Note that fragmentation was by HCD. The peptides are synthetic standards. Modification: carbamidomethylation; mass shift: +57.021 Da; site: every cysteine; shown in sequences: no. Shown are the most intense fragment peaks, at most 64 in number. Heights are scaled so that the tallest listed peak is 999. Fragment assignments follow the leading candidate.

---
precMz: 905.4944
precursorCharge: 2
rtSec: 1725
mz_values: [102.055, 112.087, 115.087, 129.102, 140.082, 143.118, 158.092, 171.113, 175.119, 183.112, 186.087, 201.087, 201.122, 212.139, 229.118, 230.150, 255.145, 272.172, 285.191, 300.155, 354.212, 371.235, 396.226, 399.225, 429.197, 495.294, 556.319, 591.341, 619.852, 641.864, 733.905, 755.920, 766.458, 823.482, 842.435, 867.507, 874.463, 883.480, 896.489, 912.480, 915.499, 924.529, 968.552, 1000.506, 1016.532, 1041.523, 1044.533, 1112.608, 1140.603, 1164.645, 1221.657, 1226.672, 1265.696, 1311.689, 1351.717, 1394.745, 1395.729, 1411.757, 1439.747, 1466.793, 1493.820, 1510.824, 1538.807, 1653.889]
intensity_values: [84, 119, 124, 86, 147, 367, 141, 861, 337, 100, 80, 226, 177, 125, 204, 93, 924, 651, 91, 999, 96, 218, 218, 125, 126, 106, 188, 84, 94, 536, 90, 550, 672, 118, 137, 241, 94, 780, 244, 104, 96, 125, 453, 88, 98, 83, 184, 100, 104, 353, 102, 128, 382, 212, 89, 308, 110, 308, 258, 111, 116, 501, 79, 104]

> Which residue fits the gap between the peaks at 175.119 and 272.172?
A gap of 97.053 fits proline (P), residue mass 97.053.

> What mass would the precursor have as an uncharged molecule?
1808.974 Da, which is the difference m/z − 1.00728 multiplied by 2.

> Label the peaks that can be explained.
102.055 (Imm-E) | 112.087 (Imm-R-17) | 143.118 (a2) | 158.092 (y1-17) | 171.113 (b2) | 175.119 (y1) | 186.087 (internal GQ) | 201.087 (internal AE) | 201.122 (internal EV-28) | 229.118 (internal EV) | 255.145 (y2-17) | 272.172 (y2) | 300.155 (b3) | 354.212 (y3-17) | 396.226 (internal PLGQ) | 399.225 (b4) | 429.197 (internal AEVE) | 495.294 (internal PLGQV) | 556.319 (y5) | 591.341 (y11^2) | 641.864 (y12^2) | 755.920 (y14^2) | 766.458 (y7) | 842.435 (b8) | 867.507 (y8) | 896.489 (p-18^2) | 968.552 (y9) | 1016.532 (a10) | 1044.533 (b10) | 1164.645 (y11-17) | 1265.696 (y12-17) | 1311.689 (b13) | 1394.745 (y13-17) | 1411.757 (y13) | 1439.747 (b14) | 1510.824 (y14) | 1538.807 (b15)

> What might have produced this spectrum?
VAEVETGRTTPLGQVPR, 99%